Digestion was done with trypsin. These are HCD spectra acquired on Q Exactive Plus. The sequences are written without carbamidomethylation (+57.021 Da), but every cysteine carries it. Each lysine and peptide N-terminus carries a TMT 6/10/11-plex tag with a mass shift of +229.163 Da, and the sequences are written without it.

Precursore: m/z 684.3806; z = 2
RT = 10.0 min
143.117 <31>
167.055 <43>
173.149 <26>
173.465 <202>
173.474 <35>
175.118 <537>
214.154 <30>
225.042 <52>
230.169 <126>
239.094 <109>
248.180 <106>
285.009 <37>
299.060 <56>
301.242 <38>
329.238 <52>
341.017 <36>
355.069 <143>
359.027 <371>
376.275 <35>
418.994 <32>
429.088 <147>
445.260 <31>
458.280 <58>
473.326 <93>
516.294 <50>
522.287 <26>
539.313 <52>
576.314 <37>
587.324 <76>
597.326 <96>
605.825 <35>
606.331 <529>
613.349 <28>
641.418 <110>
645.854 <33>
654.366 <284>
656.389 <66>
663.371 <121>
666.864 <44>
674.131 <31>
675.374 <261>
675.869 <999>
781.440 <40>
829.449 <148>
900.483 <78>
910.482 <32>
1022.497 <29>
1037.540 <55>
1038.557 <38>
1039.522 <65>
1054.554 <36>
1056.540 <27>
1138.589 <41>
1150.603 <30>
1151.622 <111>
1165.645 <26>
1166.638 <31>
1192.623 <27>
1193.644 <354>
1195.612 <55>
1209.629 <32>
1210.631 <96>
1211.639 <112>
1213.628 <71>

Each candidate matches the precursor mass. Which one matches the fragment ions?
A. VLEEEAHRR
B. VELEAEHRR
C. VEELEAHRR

The answer is C, VEELEAHRR.

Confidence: 99%
Peak annotations: 175.118 [y1]; 539.313 [y4]; 781.440 [y6]; 910.482 [y7]; 1039.522 [y8]; 329.238 [b1]; 458.280 [b2]; 587.324 [b3]; 829.449 [b5]; 900.483 [b6]; 1037.540 [b7]; 1193.644 [b8]; 597.326 [b8^2]; 522.287 [y4-17]; 1022.497 [y8-17]; 301.242 [a1]; 1165.645 [a8]; 675.374 [parent-18^2]; 675.869 [parent-17^2]; 230.169 [whole tag]; 1166.638 [a8 M+1]